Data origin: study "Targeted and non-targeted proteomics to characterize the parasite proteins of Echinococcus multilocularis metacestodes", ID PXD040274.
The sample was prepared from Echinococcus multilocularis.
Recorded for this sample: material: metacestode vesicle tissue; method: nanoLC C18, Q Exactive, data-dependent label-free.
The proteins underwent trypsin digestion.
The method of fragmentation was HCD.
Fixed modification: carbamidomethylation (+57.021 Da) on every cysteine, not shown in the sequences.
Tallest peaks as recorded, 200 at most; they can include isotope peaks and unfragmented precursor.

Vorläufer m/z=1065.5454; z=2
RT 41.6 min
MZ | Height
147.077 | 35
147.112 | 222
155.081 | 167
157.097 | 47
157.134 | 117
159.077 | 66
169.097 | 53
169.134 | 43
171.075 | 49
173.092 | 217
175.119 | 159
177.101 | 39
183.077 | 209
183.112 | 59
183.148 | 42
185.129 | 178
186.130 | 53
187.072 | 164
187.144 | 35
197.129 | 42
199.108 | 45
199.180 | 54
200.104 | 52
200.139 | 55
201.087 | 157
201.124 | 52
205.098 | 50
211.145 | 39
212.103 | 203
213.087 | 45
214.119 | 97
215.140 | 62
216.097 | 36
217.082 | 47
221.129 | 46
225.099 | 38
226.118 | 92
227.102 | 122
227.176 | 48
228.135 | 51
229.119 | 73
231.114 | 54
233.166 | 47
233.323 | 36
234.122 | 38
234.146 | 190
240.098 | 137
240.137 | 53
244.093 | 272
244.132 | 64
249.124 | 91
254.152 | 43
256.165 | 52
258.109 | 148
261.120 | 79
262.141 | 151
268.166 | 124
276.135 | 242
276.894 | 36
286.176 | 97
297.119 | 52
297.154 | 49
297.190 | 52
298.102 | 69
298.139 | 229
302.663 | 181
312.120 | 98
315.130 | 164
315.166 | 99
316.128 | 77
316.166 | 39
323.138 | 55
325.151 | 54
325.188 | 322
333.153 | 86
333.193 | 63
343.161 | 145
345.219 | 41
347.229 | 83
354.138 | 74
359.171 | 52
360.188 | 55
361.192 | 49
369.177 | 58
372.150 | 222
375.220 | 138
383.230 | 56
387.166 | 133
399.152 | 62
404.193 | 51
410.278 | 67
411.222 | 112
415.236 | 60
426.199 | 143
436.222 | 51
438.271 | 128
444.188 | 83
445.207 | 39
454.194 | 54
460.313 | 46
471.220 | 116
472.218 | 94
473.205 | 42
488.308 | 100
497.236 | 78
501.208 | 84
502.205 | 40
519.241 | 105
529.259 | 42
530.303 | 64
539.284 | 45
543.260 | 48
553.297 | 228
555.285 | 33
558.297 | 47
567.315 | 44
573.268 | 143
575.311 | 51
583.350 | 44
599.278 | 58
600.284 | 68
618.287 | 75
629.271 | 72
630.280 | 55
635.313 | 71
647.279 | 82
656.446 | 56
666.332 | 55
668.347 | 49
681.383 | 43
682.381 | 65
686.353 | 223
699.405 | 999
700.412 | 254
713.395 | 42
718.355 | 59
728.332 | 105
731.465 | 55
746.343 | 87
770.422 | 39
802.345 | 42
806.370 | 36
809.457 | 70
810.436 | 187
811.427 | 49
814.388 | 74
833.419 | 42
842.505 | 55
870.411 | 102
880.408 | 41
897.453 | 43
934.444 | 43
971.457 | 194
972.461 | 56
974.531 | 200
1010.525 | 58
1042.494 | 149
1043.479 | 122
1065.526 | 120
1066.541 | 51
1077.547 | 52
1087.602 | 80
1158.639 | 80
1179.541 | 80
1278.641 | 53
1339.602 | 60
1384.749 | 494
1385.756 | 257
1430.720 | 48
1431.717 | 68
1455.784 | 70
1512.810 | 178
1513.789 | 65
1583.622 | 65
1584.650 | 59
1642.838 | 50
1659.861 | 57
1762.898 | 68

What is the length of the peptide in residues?
It contains 20 residues.

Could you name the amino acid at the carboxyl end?
Lysine, i.e. K.

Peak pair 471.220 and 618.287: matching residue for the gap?
The residue mass of phenylalanine (F) is 147.068, which matches the gap of 147.067.

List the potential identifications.
VGGEQFGAPEALFQPNLIDK
Estimated probability: 99%
Other possibilities: nothing close

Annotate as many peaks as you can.
m/z 699.405: y6
m/z 1384.749: y12
m/z 325.188: int. PNL
m/z 244.093: int. GGE
m/z 1385.756: y12 13C
m/z 700.412: y6 13C
m/z 276.135: int. FGA
m/z 298.139: int. APE
m/z 553.297: int. PNLID
m/z 686.353: int. PEALFQ
m/z 147.112: y1
m/z 372.150: int. GGEQ
m/z 974.531: y8
m/z 810.436: y7-NH3
m/z 1512.810: y14
m/z 315.130: int. GEQ
m/z 262.141: y2
m/z 343.161: b4
m/z 375.220: y3
m/z 438.271: int. PNLI
m/z 1043.479: b11
m/z 471.220: b5
m/z 411.222: int. PEAL
m/z 728.332: b8-H2O
m/z 488.308: y4
m/z 315.166: a4
m/z 214.119: b3
m/z 226.118: int. GAP
m/z 746.343: b8
m/z 333.153: int. QFG
m/z 1087.602: y9
m/z 1158.639: y10
m/z 618.287: b6
m/z 1455.784: y13
m/z 809.457: y7-H2O
m/z 600.284: b6-H2O
m/z 682.381: y6-NH3
m/z 244.132: y2-H2O
m/z 718.355: a8
m/z 369.177: int. APEA
m/z 1659.861: y15
m/z 454.194: b5-NH3
m/z 325.151: b4-H2O
m/z 297.119: int. GEQ-H2O
m/z 404.193: int. QFGA
m/z 1642.838: y15-NH3
m/z 157.097: b2
m/z 681.383: y6-H2O
m/z 316.166: a4 13C

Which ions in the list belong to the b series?
b2, b3, b4, b5, b6, b8 and b11.